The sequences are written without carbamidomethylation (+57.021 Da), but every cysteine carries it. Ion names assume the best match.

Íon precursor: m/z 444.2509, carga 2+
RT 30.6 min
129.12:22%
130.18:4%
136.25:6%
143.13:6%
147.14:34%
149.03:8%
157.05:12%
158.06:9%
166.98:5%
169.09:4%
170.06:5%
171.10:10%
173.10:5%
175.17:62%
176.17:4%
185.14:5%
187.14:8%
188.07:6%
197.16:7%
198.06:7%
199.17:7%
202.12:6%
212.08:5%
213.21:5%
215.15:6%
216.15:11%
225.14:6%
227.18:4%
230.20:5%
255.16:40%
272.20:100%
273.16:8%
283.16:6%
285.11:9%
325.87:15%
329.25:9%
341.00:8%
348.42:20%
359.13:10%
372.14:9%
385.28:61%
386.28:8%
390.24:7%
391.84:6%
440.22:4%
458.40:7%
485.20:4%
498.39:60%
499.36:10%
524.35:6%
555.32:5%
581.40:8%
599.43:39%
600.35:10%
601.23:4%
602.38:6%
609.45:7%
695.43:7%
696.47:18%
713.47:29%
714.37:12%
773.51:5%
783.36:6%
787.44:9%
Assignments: 175.17 y1 +R, 272.20 y2 +P, 385.28 y3 +I, 498.39 y4 +L, 599.43 y5 +T, 390.24 b4, 255.16 y2-NH3, 581.40 y5-H2O, 348.42 y6-H2O++, 157.05 b2-H2O, 372.14 b4-H2O, 485.20 b5-H2O, 147.14 a2, 696.47 y6-NH3 or b7-NH3, 713.47 y6 or b7, 386.28 y3 13C, 499.36 y4 13C, 600.35 y5 13C
Candidate: SSNTLIPR [0.99]
Mods: none
Elemental formula: C37H66N12O13
Precursor mass error: +0.0 ppm
Bonds covered: 5 of 7
Observed mass: 886.487 Da
Order taken from the database: S1-N3

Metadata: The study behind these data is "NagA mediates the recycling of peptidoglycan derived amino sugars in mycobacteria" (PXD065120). The sample was obtained from Mycolicibacterium smegmatis. The sample: material: whole cells; medium: Middlebrook 7H9; time: mid-exponential phase (OD600 0.8); genotype: wild type. Proteolysis was carried out with trypsin. Mass spectrometer used: Orbitrap Fusion. Fragment tolerance: 0.5 m/z.